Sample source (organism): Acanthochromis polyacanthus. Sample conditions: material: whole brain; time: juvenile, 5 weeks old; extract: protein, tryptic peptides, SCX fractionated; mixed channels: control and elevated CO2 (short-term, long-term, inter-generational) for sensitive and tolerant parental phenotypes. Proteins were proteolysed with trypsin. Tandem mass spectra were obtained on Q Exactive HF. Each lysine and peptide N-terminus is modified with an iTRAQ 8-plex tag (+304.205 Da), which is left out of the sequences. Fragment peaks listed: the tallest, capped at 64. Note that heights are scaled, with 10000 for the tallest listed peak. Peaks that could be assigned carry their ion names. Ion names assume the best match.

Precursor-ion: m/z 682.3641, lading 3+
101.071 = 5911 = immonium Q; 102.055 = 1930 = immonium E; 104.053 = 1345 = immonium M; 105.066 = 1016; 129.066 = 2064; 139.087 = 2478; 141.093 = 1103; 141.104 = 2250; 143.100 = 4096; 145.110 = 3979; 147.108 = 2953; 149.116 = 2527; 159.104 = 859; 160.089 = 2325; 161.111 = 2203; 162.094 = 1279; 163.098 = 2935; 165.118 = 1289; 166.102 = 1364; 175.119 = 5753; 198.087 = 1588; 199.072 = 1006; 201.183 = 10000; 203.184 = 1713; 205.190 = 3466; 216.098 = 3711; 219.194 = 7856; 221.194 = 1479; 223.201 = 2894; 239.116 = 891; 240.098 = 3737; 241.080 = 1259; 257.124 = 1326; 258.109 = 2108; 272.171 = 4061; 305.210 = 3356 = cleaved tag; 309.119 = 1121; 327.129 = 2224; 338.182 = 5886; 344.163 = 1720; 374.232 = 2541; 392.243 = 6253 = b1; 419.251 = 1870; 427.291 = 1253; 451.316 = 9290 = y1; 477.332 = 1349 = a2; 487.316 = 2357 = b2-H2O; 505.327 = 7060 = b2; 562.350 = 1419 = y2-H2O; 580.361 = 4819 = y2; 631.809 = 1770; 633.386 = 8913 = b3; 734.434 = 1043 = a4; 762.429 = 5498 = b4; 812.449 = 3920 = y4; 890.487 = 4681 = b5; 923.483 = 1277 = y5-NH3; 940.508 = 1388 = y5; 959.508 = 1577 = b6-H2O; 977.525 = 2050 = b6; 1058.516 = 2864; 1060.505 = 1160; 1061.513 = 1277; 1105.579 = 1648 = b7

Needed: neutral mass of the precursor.
It is 2044.070 Da, since (m/z − 1.00728) × 3 gives that value.

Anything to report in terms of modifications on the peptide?
None.

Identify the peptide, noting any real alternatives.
{"SIQEQSQQMTEK": "99%"}

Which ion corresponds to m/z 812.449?
The peak at m/z 812.449 comes from y4, that is, the last 4 residues (MTEK), charge 1+.

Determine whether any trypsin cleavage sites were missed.
There are none.

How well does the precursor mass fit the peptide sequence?
Since the calculated m/z is 682.3646, the error works out to -0.8 ppm.